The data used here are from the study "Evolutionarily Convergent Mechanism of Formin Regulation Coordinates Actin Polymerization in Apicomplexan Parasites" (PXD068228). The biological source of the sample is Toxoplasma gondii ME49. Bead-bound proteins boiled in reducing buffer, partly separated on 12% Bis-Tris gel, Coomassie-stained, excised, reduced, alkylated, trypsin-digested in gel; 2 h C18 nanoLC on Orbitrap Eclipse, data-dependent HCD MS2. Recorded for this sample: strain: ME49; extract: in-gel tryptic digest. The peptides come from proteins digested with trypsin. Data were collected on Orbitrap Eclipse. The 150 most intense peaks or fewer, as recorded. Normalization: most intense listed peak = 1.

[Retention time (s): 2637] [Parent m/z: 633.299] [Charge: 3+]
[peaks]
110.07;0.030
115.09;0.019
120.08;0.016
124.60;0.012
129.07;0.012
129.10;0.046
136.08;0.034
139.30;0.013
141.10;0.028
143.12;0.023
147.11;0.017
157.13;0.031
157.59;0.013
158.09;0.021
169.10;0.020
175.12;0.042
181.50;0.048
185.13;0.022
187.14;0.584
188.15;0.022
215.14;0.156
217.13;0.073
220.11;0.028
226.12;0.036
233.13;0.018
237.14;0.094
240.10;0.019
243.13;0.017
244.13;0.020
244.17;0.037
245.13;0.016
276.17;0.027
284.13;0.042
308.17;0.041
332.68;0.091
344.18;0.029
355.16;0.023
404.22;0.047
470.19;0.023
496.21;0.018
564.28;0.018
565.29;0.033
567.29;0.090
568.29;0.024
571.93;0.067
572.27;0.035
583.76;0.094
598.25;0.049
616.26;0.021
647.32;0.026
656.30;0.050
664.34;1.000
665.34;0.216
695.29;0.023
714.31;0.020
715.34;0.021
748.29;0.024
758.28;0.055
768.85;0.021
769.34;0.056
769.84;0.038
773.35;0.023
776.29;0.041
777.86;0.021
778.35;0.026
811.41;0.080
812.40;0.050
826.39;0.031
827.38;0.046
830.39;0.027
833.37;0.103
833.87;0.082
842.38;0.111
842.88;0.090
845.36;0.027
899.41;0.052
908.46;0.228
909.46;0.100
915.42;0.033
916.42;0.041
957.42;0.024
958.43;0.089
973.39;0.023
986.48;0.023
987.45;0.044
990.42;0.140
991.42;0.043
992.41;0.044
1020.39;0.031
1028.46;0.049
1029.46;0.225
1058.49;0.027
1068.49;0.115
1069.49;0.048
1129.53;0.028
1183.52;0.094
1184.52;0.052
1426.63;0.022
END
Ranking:
1) TLEQDKDC(+57.02)PFPYQTR [very high]
Share of listed intensity explained: 65%
Bonds covered: 13 of 14
Taxon: Toxoplasma gondii
Order taken from the database: T1-L2
Ion assignments:
F immonium	120.08
Y immonium	136.08
y1-NH3+	158.09
y1+	175.12
a2+	187.14
a2+ M+1	188.15
b2+	215.14
int(LE)	243.13
int(DK)	244.13
y2+	276.17
y5++	332.68
b3+	344.18
y3+	404.22
y4+	567.29
y4+ M+1	568.29
y5-NH3+	647.32
y10++	656.30
y5+	664.34
y5+ M+1	665.34
y12-H2O++	768.85
y12-NH3++	769.34
y12-NH3++ M+1	769.84
y12++	777.86
y12++ M+1	778.35
y6+	811.41
b7+	830.39
y13-H2O++	833.37
y13-H2O++ M+1	833.87
y13++	842.38
y13++ M+1	842.88
y7+	908.46
y7+ M+1	909.46
b8-NH3+	973.39
b8+	990.42
b8+ M+1	991.42
y8+	1068.49
y8+ M+1	1069.49
y9+	1183.52
y9+ M+1	1184.52
y11+	1426.63
Apparently also in the isolation window: VHAMFDGFQGR/2 at m/z 632.80, with b2+ 237.14, b3+ 308.17, y7+ 826.39, y8+ 957.42, y9+ 1028.46